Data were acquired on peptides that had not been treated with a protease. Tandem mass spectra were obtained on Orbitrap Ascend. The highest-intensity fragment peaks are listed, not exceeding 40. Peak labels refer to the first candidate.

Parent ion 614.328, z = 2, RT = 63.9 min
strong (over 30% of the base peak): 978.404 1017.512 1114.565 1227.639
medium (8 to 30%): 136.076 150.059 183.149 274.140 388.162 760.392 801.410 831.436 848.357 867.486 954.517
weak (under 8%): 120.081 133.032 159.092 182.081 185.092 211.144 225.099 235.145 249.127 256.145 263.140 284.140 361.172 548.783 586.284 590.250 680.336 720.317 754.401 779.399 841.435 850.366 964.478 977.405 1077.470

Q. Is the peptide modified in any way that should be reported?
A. None.

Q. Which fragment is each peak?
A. 274.140 = y3+, 361.172 = y4+, 760.392 = y8+, 831.436 = y9+, 1017.512 = y10+, 1114.565 = y11+, 211.144 = b2+, 867.486 = b8+, 954.517 = b9+, 548.783 = y11-H2O++, 183.149 = a2+, 185.092 = int SP, 256.145 = int PW-CO, 284.140 = int PW, 159.092 = W immonium

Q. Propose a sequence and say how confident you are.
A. LPWASRGVSPSA
ID confidence: almost certain, 99%